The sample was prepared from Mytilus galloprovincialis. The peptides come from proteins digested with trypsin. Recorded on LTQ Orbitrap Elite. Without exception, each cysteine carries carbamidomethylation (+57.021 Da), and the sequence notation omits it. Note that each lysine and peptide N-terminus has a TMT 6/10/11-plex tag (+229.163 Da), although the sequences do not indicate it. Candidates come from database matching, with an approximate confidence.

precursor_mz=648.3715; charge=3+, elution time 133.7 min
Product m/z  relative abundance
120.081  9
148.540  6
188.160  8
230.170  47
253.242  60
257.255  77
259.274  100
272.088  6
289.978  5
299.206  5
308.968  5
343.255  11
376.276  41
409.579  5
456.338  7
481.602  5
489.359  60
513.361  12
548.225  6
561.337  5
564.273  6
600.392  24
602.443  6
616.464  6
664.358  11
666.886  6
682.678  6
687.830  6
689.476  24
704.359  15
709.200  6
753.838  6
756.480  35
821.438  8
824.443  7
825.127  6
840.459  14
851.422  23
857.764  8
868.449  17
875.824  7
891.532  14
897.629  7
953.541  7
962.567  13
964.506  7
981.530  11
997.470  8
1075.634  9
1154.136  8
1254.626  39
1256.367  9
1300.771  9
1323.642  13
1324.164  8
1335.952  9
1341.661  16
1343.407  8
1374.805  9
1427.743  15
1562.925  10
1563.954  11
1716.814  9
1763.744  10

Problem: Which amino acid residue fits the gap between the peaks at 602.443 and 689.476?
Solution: They sit 87.033 apart, and that matches serine (S) (residue mass 87.032).

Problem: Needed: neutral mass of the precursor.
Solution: Subtract 1.00728 from the m/z and multiply the result by 3: 1942.093 Da.

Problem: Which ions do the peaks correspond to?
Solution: {"immonium F": 120.08, "whole tag": 230.17, "y(1)": 376.28, "y(2)": 489.36, "y(3)": 602.44, "b(3)": 664.36, "y(4)": 689.48, "b(4)-NH3": 704.36, "a(5)": 840.46, "b(5)-NH3": 851.42, "b(5)": 868.45, "y(6)": 891.53, "a(6)": 953.54, "y(7)": 962.57, "b(6)-NH3": 964.51, "b(6)": 981.53, "b(9)": 1254.63, "b(10)-H2O": 1323.64, "b(10)": 1341.66}

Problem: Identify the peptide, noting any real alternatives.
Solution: RYDGFLASDSIIK
Conf.: firm, 99%